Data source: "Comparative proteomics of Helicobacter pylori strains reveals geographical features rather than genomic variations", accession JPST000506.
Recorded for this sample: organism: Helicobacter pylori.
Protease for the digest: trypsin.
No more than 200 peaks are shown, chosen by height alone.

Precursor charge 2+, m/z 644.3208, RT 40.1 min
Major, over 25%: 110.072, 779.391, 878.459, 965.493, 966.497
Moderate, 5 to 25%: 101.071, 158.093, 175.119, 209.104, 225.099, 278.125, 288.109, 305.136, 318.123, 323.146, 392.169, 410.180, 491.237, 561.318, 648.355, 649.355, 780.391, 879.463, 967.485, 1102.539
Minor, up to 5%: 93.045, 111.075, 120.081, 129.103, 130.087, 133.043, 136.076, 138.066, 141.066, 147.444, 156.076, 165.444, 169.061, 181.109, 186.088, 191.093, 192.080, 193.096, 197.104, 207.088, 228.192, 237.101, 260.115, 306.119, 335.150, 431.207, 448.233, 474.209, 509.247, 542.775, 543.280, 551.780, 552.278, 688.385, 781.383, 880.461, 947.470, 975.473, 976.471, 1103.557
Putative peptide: NAHSVMSLLC(+57.02)R (0.99)
Modifications: carbamidomethylation on C10; Molecular formula: C52H90N18O16S2; Calculated mass: 1286.6224 Da; Error: +3.6 ppm; Bonds covered: 9 of 10; Protein: Large ribosomal subunit protein bL35 (rpmI, P66269); Residues: 53-63; Precursor neutral mass: 1286.627 Da; Specificity: one end was not made by the enzyme; Order taken from the database: N1-A2
Peak labels: immonium H (110.07) | immonium H 13C (111.08) | immonium C(cam) (133.04) | a2 (158.09) | b2-NH3 (169.06) | y1 (175.12) | AH-CO internal (181.11) | b2 (186.09) | HS-CO internal (197.10) | HS-H2O internal (207.09) | AH internal (209.10) | HS internal (225.10) | b3-H2O (305.14) | b3-NH3 (306.12) | y2-NH3 (318.12) | b3 (323.15) | y2 (335.15) | b4-H2O (392.17) | b4 (410.18) | y3-NH3 (431.21) | y3 (448.23) | b5-H2O (491.24) | b5 (509.25) | y9-H2O^2+ (542.78) | y9-H2O^2+ 13C (543.28) | y9^2+ (551.78) | y4 (561.32) | y5 (648.36) | y5 13C (649.36) | y6 (779.39) | y6 13C (780.39) | y7 (878.46) | y7 13C (879.46) | y7 13C2 (880.46) | y8 (965.49) | y8 13C (966.50)